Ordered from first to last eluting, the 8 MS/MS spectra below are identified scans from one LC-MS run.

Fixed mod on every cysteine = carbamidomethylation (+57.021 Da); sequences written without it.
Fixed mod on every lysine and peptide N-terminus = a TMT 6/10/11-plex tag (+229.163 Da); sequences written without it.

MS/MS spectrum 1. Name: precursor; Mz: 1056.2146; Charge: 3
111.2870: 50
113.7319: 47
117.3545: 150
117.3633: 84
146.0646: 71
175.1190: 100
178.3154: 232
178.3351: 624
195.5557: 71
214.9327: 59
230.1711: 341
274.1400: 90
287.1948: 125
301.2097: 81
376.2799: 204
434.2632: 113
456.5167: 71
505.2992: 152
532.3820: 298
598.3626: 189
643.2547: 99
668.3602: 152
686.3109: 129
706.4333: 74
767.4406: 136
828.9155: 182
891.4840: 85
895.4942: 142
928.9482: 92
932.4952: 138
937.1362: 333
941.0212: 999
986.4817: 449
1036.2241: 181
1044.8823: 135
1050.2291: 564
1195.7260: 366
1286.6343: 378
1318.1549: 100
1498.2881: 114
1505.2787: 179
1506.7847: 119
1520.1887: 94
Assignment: GFAYVQFEDVRDAEDALHNLDRK
Probability correct: 0.99
Next best: none
Share of listed intensity explained: 62%; Precursor neutral mass: 3165.622 Da
Fragment assignments:
376.2799,y1
532.3820,y2
1195.7260,y8
598.3626,y8^2+
891.4840,y13^2+
941.0212,y14^2+
287.1948,b1
434.2632,b2
505.2992,b3
668.3602,b4
767.4406,b5
895.4942,b6
1286.6343,b9
828.9155,b12^2+
928.9482,b14^2+
986.4817,b15^2+
1318.1549,b21^2+
932.4952,y14-NH3^2+
1050.2291,precursor-H2O^3+
230.1711,intact tag

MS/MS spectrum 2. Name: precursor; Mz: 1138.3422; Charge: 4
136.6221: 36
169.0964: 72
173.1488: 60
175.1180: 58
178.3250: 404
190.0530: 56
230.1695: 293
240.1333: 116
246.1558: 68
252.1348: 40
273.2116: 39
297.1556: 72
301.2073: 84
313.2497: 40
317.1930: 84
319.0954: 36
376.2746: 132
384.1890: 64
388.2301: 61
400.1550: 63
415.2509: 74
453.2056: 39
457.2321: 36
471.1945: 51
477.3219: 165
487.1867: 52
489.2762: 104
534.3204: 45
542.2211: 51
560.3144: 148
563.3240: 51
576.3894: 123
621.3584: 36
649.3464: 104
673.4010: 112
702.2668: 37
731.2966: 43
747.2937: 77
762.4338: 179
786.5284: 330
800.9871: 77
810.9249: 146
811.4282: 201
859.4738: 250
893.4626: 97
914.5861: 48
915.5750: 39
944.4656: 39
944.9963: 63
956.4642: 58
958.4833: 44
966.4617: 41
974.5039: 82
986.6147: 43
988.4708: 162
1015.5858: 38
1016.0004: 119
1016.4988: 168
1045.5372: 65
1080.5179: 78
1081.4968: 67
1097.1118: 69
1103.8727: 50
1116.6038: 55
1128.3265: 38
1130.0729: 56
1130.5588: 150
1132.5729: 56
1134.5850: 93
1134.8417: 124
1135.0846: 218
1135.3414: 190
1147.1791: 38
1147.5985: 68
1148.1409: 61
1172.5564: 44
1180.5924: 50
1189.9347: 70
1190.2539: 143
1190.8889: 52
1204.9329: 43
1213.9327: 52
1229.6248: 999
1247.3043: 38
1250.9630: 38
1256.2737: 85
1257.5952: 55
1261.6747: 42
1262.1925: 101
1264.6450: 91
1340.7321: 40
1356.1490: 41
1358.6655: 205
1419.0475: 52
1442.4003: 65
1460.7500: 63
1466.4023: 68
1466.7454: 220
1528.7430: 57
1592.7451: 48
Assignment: ANFSLPEKCDYMDEVTYGELEKEEAQPIVTK
Probability correct: 0.90
Next best: none
Share of listed intensity explained: 25%; Precursor neutral mass: 4549.340 Da
Fragment assignments:
376.2746,y1
477.3219,y2
576.3894,y3
786.5284,y5
914.5861,y6
800.9871,y10^2+
534.3204,y10^3+
301.2073,b1
415.2509,b2
649.3464,b4
762.4338,b5
673.4010,b8^2+
810.9249,b10^2+
1358.6655,b29^3+
273.2116,a1
621.3584,a4
297.1556,int(AQP)
230.1695,intact tag
811.4282,b10^2+ isotope

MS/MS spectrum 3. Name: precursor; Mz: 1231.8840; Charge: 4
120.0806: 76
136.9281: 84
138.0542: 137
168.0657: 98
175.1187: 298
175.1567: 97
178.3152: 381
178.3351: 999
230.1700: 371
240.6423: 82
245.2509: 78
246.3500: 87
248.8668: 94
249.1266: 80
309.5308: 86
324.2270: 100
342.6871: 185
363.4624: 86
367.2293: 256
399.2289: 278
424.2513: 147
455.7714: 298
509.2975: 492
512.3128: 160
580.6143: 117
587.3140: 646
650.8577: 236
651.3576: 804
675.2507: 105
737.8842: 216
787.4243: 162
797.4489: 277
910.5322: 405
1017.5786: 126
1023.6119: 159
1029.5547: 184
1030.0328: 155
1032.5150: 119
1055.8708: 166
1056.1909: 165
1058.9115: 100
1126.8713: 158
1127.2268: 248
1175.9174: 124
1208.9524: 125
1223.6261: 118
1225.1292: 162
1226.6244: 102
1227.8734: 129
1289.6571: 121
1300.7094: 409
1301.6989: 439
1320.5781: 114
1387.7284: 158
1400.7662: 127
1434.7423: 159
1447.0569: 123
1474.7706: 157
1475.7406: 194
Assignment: HGYPLIIYDVFPDACKEFQDAGEQVVSSPADVAEKADR
Probability correct: 0.90
Next best: none
Share of listed intensity explained: 59%; Precursor neutral mass: 4923.507 Da
Fragment assignments:
175.1187,y1
1017.5786,y7
509.2975,y7^2+
1300.7094,y10
650.8577,y10^2+
1387.7284,y11
1474.7706,y12
737.8842,y12^2+
787.4243,y13^2+
1055.8708,y25^3+
367.2293,b1
424.2513,b2
587.3140,b3
342.6871,b4^2+
797.4489,b5
399.2289,b5^2+
910.5322,b6
455.7714,b6^2+
1023.6119,b7
512.3128,b7^2+
1301.6989,b9
651.3576,b9^2+
1400.7662,b10
1208.9524,b28^3+
324.2270,int(PLI)
120.0806,immonium F
230.1700,intact tag

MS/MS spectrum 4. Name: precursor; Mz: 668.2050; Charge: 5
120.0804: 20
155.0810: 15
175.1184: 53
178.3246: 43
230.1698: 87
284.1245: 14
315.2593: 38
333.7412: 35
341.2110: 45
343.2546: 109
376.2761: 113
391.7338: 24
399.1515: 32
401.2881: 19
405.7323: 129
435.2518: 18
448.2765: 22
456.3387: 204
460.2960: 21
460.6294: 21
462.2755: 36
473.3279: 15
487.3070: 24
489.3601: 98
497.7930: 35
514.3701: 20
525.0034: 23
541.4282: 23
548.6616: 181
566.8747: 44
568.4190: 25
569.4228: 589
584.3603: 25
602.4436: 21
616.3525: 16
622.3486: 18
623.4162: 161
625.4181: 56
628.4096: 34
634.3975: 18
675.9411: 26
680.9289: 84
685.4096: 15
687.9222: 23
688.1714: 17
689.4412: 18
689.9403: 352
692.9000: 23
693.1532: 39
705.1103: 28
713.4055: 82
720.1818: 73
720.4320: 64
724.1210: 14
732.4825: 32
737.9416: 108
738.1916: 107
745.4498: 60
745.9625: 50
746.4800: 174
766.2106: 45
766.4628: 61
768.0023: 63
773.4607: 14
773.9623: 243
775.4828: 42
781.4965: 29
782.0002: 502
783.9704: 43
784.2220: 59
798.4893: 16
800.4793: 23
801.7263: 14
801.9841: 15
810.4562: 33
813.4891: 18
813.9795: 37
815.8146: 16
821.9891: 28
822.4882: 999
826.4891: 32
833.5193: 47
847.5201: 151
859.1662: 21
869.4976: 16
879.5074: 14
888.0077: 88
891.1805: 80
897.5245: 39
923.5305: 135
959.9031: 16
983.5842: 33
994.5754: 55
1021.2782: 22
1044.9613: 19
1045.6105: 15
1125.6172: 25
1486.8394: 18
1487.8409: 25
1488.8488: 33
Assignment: IILPPEKELAMPGEDLKFNLILR
Probability correct: 0.99
Next best: none
Share of listed intensity explained: 70%; Precursor neutral mass: 3335.989 Da
Fragment assignments:
175.1184,y1
401.2881,y3
514.3701,y4
628.4096,y5
775.4828,y6
566.8747,y7^2+
623.4162,y8^2+
680.9289,y9^2+
745.4498,y10^2+
773.9623,y11^2+
822.4882,y12^2+
548.6616,y12^3+
888.0077,y13^2+
923.5305,y14^2+
815.8146,y17^3+
891.1805,y19^3+
343.2546,b1
456.3387,b2
569.4228,b3
625.4181,b7^2+
689.9403,b8^2+
746.4800,b9^2+
782.0002,b10^2+
847.5201,b11^2+
813.4891,y12-H2O^2+
813.9795,y12-NH3^2+
315.2593,a1
541.4282,a3
155.0810,int(PG)
284.1245,int(PGE)
399.1515,int(PGED)
487.3070,int(EK)
584.3603,int(PEK)
616.3525,int(EKE)
713.4055,int(PEKE)
810.4562,int(PPEKE)
826.4891,int(PEKEL)
869.4976,int(PGEDLK)
897.5245,int(PEKELA)
120.0804,immonium F
230.1698,intact tag

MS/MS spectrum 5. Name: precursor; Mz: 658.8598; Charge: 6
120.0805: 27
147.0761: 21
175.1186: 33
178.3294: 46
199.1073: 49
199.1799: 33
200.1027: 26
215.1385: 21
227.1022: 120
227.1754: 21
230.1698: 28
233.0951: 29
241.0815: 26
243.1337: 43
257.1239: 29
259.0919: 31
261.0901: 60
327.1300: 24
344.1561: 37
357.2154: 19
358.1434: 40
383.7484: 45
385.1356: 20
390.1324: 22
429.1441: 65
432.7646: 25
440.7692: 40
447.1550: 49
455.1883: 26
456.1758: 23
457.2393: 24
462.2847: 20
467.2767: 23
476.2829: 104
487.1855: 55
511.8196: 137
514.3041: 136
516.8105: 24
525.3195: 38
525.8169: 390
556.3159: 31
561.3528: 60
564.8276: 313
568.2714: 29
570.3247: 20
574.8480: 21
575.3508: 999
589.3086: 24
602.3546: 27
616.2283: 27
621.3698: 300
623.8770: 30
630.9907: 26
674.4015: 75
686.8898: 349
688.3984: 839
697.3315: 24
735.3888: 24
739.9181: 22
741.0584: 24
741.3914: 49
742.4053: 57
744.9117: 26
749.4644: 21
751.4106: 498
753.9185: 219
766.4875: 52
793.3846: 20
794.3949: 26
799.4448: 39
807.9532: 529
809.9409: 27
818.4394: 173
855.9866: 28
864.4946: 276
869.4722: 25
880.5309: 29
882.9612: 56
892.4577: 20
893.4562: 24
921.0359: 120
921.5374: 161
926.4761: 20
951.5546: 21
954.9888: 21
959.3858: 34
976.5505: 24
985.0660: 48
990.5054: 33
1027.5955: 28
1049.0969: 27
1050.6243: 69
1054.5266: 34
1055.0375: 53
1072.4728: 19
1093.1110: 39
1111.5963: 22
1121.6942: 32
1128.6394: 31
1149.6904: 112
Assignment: GPRPVQSVVPEMEESGAQLLLEMLTFNPHKR
Probability correct: 0.99
Next best: none
Share of listed intensity explained: 86%; Precursor neutral mass: 3947.115 Da
Fragment assignments:
175.1186,y1
766.4875,y4
383.7484,y4^2+
880.5309,y5
440.7692,y5^2+
1027.5955,y6
514.3041,y6^2+
1128.6394,y7
564.8276,y7^2+
621.3698,y8^2+
686.8898,y9^2+
751.4106,y10^2+
807.9532,y11^2+
864.4946,y12^2+
921.0359,y13^2+
985.0660,y14^2+
1049.0969,y16^2+
432.7646,b6^2+
951.5546,b7
476.2829,b7^2+
1050.6243,b8
525.8169,b8^2+
1149.6904,b9
575.3508,b9^2+
623.8770,b10^2+
688.3984,b11^2+
753.9185,b12^2+
818.4394,b13^2+
882.9612,b14^2+
926.4761,b15^2+
954.9888,b16^2+
990.5054,b17^2+
1054.5266,b18^2+
749.4644,y4-NH3
556.3159,y7-NH3^2+
742.4053,y10-H2O^2+
799.4448,y11-NH3^2+
855.9866,y12-NH3^2+
976.5505,y14-NH3^2+
467.2767,b7-H2O^2+
516.8105,b8-H2O^2+
744.9117,b12-H2O^2+
1121.6942,a9
199.1073,int(PE-CO)
199.1799,int(LL-CO)
200.1027,int(AQ)
215.1385,int(LT)
227.1022,int(PE)
227.1754,int(LL)
233.0951,int(EM-CO)
241.0815,int(EE-H2O)
243.1337,int(LE)
257.1239,int(GAQ)
259.0919,int(EE)
261.0901,int(EM)
344.1561,int(SGAQ)
358.1434,int(PEM)
390.1324,int(EME)
487.1855,int(PEME)
616.2283,int(PEMEE)
120.0805,immonium F
230.1698,intact tag
921.5374,y13^2+ isotope
1055.0375,b18^2+ isotope

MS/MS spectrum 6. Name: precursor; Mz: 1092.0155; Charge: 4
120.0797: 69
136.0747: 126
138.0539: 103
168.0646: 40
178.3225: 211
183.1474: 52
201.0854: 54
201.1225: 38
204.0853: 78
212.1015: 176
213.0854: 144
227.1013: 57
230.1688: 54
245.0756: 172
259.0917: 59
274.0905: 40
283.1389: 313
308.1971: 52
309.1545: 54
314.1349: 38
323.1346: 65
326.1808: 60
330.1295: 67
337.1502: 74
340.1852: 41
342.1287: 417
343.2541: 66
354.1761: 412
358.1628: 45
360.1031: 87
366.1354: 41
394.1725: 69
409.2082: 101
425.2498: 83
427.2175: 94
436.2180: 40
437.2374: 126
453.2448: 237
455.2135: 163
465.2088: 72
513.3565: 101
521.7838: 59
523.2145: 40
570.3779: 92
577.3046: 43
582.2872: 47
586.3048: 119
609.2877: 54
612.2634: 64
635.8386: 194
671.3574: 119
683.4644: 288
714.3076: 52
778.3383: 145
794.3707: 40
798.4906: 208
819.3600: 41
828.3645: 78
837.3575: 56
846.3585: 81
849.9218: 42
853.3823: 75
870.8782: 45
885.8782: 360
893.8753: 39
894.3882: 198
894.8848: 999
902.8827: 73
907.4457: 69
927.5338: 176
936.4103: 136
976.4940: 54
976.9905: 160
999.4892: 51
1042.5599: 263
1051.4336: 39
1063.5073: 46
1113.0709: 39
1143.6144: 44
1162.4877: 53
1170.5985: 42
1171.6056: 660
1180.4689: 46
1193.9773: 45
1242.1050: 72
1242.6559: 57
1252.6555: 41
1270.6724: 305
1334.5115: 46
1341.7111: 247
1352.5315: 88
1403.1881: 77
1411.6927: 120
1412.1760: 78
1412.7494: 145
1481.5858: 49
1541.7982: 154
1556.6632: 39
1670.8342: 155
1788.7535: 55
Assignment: LGLGIDEDEVAAEEPNAAVPDEIPPLEGDEDASRMEEVD
Probability correct: 0.98
Next best: none
Share of listed intensity explained: 66%; Precursor neutral mass: 4364.033 Da
Fragment assignments:
778.3383,y6
936.4103,y8
1051.4336,y9
1180.4689,y10
1352.5315,y12
1481.5858,y13
846.3585,y15^2+
1788.7535,y16
894.8848,y16^2+
343.2541,b1
513.3565,b3
570.3779,b4
683.4644,b5
798.4906,b6
927.5338,b7
1042.5599,b8
1171.6056,b9
1270.6724,b10
1341.7111,b11
1412.7494,b12
1541.7982,b13
1670.8342,b14
1334.5115,y12-H2O
837.3575,y15-H2O^2+
885.8782,y16-H2O^2+
1252.6555,b10-H2O
1143.6144,a9
201.0854,int(AE)
212.1015,int(PN)
213.0854,int(PD)
227.1013,int(EP)
245.0756,int(DE)
259.0917,int(EE)
283.1389,int(PNA)
308.1971,int(IPP)
330.1295,int(AEE)
340.1852,int(EIP)
342.1287,int(PDE)
354.1761,int(PNAA)
358.1628,int(IDE)
360.1031,int(DED)
437.2374,int(EIPP)
453.2448,int(PNAAV)
455.2135,int(PDEI)
609.2877,int(PPLEGD)
230.1688,intact tag

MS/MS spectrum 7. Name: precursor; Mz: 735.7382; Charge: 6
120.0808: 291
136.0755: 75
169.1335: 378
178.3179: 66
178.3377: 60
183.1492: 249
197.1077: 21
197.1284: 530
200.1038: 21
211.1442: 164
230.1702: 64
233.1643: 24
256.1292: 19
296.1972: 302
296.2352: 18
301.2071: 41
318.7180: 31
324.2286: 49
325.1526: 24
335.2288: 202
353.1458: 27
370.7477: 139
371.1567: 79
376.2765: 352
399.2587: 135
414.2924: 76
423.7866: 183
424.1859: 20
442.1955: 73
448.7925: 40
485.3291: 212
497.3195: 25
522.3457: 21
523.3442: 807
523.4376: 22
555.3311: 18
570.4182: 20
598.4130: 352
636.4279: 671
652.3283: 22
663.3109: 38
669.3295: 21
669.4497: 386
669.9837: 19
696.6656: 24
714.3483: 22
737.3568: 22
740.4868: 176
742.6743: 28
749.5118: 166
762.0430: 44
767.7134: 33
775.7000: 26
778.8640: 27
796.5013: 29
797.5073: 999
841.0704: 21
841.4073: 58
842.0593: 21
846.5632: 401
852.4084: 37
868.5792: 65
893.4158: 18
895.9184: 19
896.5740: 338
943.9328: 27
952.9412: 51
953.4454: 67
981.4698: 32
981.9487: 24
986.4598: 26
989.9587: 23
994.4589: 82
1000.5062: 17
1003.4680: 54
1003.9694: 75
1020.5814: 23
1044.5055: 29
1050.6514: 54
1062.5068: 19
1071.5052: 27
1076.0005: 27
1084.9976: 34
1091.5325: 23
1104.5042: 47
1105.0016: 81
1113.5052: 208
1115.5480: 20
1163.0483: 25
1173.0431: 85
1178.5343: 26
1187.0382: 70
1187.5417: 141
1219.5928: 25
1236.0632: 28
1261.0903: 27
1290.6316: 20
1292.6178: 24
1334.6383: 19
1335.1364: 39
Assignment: AIAIAAGVPVVPGTDAPITSLHEAHEFSNTYGFPIIFK
Probability correct: 0.90
Next best: none
Share of listed intensity explained: 72%; Precursor neutral mass: 4408.386 Da
Fragment assignments:
376.2765,y1
523.3442,y2
636.4279,y3
318.7180,y3^2+
749.5118,y4
846.5632,y5
423.7866,y5^2+
497.3195,y6^2+
1050.6514,y7
301.2071,b1
414.2924,b2
485.3291,b3
598.4130,b4
669.4497,b5
740.4868,b6
797.5073,b7
896.5740,b8
570.4182,a4
868.5792,a8
169.1335,int(VP-CO)
183.1492,int(PI-CO)
197.1284,int(VP)
200.1038,int(AAG)
211.1442,int(PI)
256.1292,int(PGT)
296.1972,int(VPV)
324.2286,int(PII)
371.1567,int(PGTD)
442.1955,int(PGTDA)
120.0808,immonium F
136.0755,immonium Y
230.1702,intact tag

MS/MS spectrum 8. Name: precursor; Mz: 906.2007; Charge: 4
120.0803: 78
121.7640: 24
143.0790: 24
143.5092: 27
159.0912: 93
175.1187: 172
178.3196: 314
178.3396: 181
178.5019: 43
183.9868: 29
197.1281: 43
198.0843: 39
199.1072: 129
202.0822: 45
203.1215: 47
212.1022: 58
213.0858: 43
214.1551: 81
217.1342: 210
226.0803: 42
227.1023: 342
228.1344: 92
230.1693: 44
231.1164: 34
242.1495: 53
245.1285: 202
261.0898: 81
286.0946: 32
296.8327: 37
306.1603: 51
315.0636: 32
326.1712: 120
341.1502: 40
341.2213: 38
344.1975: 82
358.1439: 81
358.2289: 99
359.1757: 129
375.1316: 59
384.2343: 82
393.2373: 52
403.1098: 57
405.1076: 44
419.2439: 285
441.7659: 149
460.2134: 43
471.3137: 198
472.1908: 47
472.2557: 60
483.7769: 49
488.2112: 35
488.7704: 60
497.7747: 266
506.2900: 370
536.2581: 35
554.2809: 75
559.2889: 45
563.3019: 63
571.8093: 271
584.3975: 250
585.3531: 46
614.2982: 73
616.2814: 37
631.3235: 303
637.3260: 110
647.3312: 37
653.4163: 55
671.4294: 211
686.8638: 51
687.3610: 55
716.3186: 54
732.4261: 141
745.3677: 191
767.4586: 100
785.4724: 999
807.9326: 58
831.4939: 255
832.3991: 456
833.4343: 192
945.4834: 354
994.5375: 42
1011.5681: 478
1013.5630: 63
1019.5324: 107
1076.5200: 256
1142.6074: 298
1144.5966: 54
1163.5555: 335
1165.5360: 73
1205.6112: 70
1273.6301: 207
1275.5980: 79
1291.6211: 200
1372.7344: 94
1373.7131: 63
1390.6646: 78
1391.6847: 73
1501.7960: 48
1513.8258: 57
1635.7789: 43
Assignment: QLLSNPEMMVQIMENPFVQSMLSNPDLMR
Probability correct: 0.99
Next best: none
Share of listed intensity explained: 61%; Precursor neutral mass: 3620.774 Da
Fragment assignments:
175.1187,y1
306.1603,y2
419.2439,y3
631.3235,y5
745.3677,y6
832.3991,y7
945.4834,y8
1076.5200,y9
1163.5555,y10
1291.6211,y11
358.2289,b1
471.3137,b2
584.3975,b3
671.4294,b4
785.4724,b5
1011.5681,b7
1142.6074,b8
614.2982,y5-NH3
653.4163,b4-H2O
767.4586,b5-H2O
994.5375,b7-NH3
199.1072,int(PE-CO)
202.0822,int(SN)
203.1215,int(MV-CO)
212.1022,int(NP)
213.0858,int(PD)
214.1551,int(QI-CO)
217.1342,int(PF-CO)
227.1023,int(PE)
228.1344,int(VQ)
231.1164,int(MV)
242.1495,int(QI)
245.1285,int(PF)
261.0898,int(EM)
326.1712,int(PDL)
341.2213,int(VQI)
344.1975,int(PFV)
358.1439,int(PEM)
359.1757,int(MVQ)
375.1316,int(MEN)
472.2557,int(MVQI)
488.2112,int(ENPF)
559.2889,int(PFVQS)
120.0803,immonium F
230.1693,intact tag

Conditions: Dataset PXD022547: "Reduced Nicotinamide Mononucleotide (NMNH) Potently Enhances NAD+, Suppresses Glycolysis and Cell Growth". The material is from Homo sapiens. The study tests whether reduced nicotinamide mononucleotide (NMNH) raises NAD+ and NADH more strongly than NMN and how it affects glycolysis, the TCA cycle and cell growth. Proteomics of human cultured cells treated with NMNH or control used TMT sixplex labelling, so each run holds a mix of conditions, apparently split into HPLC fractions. The sample was digested using trypsin. The instrument in this experiment was Orbitrap Fusion Lumos; ions were fragmented by HCD.